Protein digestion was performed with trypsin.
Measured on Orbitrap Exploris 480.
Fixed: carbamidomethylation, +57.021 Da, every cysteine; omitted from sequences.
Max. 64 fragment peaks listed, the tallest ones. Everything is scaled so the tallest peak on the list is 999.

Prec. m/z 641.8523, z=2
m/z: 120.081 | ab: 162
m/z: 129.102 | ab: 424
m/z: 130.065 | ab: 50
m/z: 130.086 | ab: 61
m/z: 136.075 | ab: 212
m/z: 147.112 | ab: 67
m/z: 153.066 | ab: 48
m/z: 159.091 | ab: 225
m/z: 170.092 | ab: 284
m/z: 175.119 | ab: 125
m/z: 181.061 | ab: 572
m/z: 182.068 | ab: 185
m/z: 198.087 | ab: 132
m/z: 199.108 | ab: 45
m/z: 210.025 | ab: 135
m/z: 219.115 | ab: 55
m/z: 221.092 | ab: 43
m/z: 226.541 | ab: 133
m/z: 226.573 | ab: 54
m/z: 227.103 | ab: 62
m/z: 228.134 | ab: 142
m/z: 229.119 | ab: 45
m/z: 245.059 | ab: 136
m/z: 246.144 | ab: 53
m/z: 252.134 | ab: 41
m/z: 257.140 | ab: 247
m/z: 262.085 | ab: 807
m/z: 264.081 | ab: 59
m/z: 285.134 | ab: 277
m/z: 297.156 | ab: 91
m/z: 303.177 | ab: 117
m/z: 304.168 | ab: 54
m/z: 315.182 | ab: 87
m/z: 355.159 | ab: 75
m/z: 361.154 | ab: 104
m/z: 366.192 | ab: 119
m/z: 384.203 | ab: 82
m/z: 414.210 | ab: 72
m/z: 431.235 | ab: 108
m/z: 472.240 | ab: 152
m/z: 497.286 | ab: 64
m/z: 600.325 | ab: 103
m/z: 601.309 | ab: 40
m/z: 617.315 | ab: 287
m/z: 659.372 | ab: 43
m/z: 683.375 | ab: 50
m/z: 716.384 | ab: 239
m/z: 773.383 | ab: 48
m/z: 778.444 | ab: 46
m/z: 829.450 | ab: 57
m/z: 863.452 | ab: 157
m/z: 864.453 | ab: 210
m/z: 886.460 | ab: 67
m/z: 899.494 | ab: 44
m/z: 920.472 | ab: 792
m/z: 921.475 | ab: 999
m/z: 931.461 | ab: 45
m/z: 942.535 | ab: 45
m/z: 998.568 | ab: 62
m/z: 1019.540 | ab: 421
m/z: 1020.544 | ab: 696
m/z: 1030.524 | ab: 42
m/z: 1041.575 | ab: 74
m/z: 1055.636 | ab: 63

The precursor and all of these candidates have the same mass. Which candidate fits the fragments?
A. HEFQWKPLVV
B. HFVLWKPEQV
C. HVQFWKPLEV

Best fit: B

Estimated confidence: very strong, 99%
Identified fragments:
ion	m/z
b8-H2O	1019.540
b2	285.134
a2	257.140
imm. W	159.091
imm. F	120.081
y4	472.240
y2-H2O	228.134
b3-H2O	366.192
b3	384.203
int(PEQ)	355.159
b4	497.286
y8	998.568
y2	246.144
y2-NH3	229.119
y7	899.494